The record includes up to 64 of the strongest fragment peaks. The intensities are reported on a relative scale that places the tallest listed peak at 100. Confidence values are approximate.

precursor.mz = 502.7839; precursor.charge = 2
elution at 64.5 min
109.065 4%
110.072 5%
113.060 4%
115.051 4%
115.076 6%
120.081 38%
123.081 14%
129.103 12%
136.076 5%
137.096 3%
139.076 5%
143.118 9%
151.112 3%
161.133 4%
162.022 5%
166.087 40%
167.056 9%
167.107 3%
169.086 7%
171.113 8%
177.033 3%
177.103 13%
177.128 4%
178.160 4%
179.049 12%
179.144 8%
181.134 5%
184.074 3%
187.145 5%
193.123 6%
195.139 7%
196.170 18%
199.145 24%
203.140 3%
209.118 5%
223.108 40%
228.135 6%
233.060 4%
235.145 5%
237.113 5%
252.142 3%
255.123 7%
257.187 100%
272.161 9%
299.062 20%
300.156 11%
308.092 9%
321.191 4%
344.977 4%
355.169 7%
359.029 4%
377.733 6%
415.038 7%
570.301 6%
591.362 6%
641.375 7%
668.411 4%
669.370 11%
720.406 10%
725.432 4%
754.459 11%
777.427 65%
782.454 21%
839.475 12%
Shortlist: {"GGLGERVLGF": "firm, 99%"}
Elemental formula: C45H73N13O13 | Matched intensity: 40% | Backbone bonds with an ion: 8 of 9 | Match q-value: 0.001 | Measured neutral mass: 1003.553 Da | Order not shown by the fragments: none
Assigned peaks: y1 166.087, y2 223.108, y5 591.362, y6 720.406, y7 777.427, b2 115.051, b3 228.135, b6 570.301, b7 669.370, b8 782.454, b9 839.475, a7 641.375, a8 754.459, LGE internal 300.156, immonium F 120.081

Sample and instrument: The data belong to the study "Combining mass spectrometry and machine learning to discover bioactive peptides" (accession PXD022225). Taxonomy: Mus musculus. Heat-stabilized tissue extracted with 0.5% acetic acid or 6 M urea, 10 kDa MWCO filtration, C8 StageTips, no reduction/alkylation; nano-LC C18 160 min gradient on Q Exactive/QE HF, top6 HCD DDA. Sample details: material: brain; strain: C57BL/KS; genotype: Lepr db/+; health: lean control; time: age 15 weeks. Digestion enzyme: none used. How were the ions fragmented? By HCD.